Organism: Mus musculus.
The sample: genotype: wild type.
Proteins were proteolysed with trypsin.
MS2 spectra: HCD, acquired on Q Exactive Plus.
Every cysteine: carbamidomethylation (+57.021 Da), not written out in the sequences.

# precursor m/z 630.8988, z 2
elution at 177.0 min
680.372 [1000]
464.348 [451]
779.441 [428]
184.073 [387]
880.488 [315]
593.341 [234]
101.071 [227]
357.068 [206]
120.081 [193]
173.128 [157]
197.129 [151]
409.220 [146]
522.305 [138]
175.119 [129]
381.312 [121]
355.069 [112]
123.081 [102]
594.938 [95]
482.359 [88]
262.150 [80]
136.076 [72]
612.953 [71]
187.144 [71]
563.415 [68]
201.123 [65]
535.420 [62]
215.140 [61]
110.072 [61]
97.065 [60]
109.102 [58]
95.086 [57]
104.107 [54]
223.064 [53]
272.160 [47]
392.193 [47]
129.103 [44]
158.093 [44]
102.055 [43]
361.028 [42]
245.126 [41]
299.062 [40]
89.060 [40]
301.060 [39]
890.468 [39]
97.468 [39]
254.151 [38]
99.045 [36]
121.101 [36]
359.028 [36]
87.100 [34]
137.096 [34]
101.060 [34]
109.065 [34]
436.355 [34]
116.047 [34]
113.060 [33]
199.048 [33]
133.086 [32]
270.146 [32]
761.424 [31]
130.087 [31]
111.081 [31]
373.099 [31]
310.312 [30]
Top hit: [Myristoyl]-GLTVSALFSR
ID confidence: fairly confident
Modifications: myristoylation on the N-terminus | Monoisotopic mass: 1259.7853 Da | Mass error: -1.8 ppm | Explained intensity: 62% | Taxon: Mus musculus | Precursor neutral mass: 1259.783 Da
What each peak is:
- y1+, 175.119
- y2+, 262.150
- y3+, 409.220
- y4+, 522.305
- y5+, 593.341
- y6+, 680.372
- y7+, 779.441
- y8+, 880.488
- b2+, 381.312
- b3+, 482.359
- y1-NH3+, 158.093
- y2-NH3+, 245.126
- y3-NH3+, 392.193
- y7-H2O+, 761.424
- b3-H2O+, 464.348
- b4-H2O+, 563.415
- int. TV-CO, 173.128
- int. LT-CO, 187.144
- int. LT-H2O, 197.129
- int. TV, 201.123
- int. LT, 215.140
- int. SAL-H2O, 254.151
- int. SAL, 272.160
- imm(F), 120.081